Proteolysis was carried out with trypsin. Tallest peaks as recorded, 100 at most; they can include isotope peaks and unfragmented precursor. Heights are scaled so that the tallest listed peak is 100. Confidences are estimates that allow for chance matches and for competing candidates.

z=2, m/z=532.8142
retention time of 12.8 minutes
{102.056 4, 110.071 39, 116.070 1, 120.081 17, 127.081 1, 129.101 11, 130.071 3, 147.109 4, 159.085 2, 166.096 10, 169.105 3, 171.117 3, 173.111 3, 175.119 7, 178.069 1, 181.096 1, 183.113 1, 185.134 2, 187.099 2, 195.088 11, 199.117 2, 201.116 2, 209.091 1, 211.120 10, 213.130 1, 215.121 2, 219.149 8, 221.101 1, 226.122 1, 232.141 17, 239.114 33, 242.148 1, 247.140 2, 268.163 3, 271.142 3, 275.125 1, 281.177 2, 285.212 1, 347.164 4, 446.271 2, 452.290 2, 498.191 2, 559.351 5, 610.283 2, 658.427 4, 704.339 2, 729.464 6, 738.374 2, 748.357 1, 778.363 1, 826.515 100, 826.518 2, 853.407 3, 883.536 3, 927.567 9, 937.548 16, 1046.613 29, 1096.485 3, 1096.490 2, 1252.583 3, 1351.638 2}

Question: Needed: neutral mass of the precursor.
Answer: Mass (neutral) 1063.614 Da, computed as (m/z − 1.00728) × 2.

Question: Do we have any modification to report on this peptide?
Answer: No modification to report.

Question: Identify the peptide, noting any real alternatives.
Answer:
1) HTPAVIALSR | 0.99

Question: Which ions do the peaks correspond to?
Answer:
* 175.12 = y1+
* 446.27 = y4+
* 559.35 = y5+
* 658.43 = y6+
* 729.46 = y7+
* 826.52 = y8+
* 927.57 = y9+
* 239.11 = b2+
* 221.10 = b2-H2O+
* 211.12 = a2+
* 452.29 = int. PAVIA
* 110.07 = immonium H

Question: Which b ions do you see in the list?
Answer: b2.

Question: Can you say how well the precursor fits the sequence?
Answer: The calculated m/z is 532.8142, so the error is 0.0 ppm.